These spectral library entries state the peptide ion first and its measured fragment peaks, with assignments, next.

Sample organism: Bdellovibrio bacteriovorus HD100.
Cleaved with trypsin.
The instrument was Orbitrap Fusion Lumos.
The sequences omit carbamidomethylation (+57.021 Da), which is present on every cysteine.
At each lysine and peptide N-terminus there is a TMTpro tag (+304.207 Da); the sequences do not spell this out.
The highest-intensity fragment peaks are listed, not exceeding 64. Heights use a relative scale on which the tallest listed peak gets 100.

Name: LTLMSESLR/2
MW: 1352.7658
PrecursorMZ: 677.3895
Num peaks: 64
201.123 3
217.082 2
226.824 21
230.170 9
232.176 3
271.176 5 y2-NH3
286.102 3 SES-H2O internal
288.202 4 y2
304.112 2 SES internal
305.214 7 intact tag
307.713 2
357.224 2 y3-H2O
358.208 6 y3-NH3
375.234 32 y3
382.237 2
390.303 10 a1
416.749 5
417.142 2
418.298 24 b1
425.754 3
451.320 3
475.319 3
501.335 2 b2-H2O
504.275 3 y4
519.346 16 b2
524.785 3
533.789 2
556.270 2
574.280 2 y5-NH3
591.307 5 y5
604.435 2 a3
614.418 4 b3-H2O
632.430 26 b3
655.376 5
662.384 3
668.386 12 precursor-H2O++
722.347 11 y6
735.475 3 a4
745.327 2
763.470 18 b4
818.405 2 y7-NH3
832.490 8 b5-H2O
835.433 9 y7
850.499 11 b5
892.455 2
918.468 2 y8-H2O
919.457 3 y8-NH3
936.479 30 y8
951.547 3 a6
961.536 4 b6-H2O
979.544 15 b6
1048.565 6 b7-H2O
1049.563 10
1066.574 12 b7
1124.607 17
1175.610 13
1192.635 82
1194.635 78
1195.644 87
1198.652 100
1220.633 6
1223.636 12
1225.646 6
1227.649 7
Estimated confidence: 99%

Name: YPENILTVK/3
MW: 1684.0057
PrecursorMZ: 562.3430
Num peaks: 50
200.139 4
201.123 1 TV internal
215.138 2 LT internal
226.815 11
226.831 7
227.102 3 PE internal
230.170 4
232.177 2
283.169 5
305.214 9 intact tag
323.134 3 PEN-H2O internal
333.694 2
341.145 17 PEN internal
347.691 4
373.758 2 y4-H2O++
388.288 4
404.710 7
438.743 3
440.282 10 a1
451.319 77 y1
461.254 4
468.277 97 b1
550.387 39 y2
554.353 1
557.666 2
560.308 2
565.327 2 b2
568.318 2
633.423 2 y3-H2O
646.894 5
651.435 50 y3
661.418 4
666.376 3 a3
686.397 3
694.372 41 b3
702.329 2
703.438 2
746.510 4 y4-H2O
748.414 3
764.518 12 y4
765.444 2
765.955 1
780.420 9 a4
807.416 2
808.414 100 b4
893.503 7 a5
921.499 19 b5
1118.629 2
1155.872 1
1321.710 1
Estimated confidence: 99%

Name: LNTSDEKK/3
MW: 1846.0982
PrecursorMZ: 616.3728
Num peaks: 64
226.814 29
226.830 25
230.170 32
232.176 6
233.181 14
272.171 17
305.214 26 intact tag
388.288 11
390.305 15 a1
418.298 27 b1
433.271 5
451.321 32 y1
477.063 6
506.835 20 y3++
532.342 13 b2
564.348 6 y4++
584.367 8
607.363 43
633.388 8 b3
634.348 6
669.805 7
698.896 10 b7++
715.411 23 y7++
720.420 5 b4
745.369 5
771.953 17
781.422 5
783.468 7
835.450 39 b5
843.490 73
844.487 88
846.495 100
909.521 5
925.503 5
964.490 11 b6
981.522 9
1052.588 6
1053.580 13
1056.592 19
1059.601 6
1070.594 21
1074.599 39
1076.612 8
1127.700 5 y4
1241.675 7
1254.668 5
1255.671 5
1258.681 6
1269.672 6
1429.817 6 y7
1444.801 6
1453.798 9
1456.798 6
1459.808 5
1460.811 6
1461.824 7
1463.805 5
1524.834 41
1528.835 37
1530.855 31
1532.863 29
1534.862 20
1536.864 42
1538.863 26
Estimated confidence: 99%

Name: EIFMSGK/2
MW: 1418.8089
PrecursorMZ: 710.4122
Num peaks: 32
201.046 8
226.812 41
226.828 100
230.169 14
239.113 8
240.731 8
243.379 10
262.014 7
263.581 8
274.186 9
305.214 21 intact tag
323.225 15
373.256 7
404.283 9
434.258 26 b1
451.320 28 y1
508.341 10 y2
547.343 10 b2
595.376 17 y3
694.408 22 b3
745.334 10
873.484 11 y5
946.556 8
986.559 11 y6
1018.047 8
1047.594 10
1054.930 7
1155.868 11
1258.703 45
1262.717 16
1263.712 20
1264.722 34
Estimated confidence: 99%

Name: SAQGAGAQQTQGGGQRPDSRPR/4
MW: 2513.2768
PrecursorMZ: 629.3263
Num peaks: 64
146.093 4
186.087 9 QG internal
200.103 10 AQ internal
226.826 18
239.114 4
240.098 5
257.125 15 QQ internal
258.156 44 y4++
272.172 13 y2
296.175 25
324.685 64
359.203 11
360.204 32
379.710 9
380.201 11
388.715 54
392.246 24 b1
424.234 9
445.273 12 b2-H2O
455.271 6
463.284 51 b2
473.284 6
479.257 7
480.310 22
497.296 7 y4-H2O
498.276 12 y4-NH3
508.256 14
515.304 41 y4
544.936 15
550.942 21
583.297 14 y11-NH3++
591.342 47 b3
591.808 52 y11++
647.322 23 y12-NH3++
648.364 100 b4
655.837 37 y12++
691.407 15 a5
697.355 25 y13-H2O++
697.851 35 y13-NH3++
706.361 76 y13++
719.401 46 b5
752.873 19
761.386 23 y14-H2O++
761.881 53 y14-NH3++
770.390 60 y14++
776.422 68 b6
817.397 27
825.908 40 y15-NH3++
834.419 30 y15++
847.458 48 b7
889.939 23 y17-NH3++
898.447 26 y17++
945.463 4
953.473 5 y19-H2O++
953.969 10 y19-NH3++
962.477 7 y19++
962.977 10 y19++ isotope
975.518 17 b8
1000.498 7 b18++
1025.478 9
1136.511 5
1153.533 7
1281.594 4
1282.598 4
Estimated confidence: 99%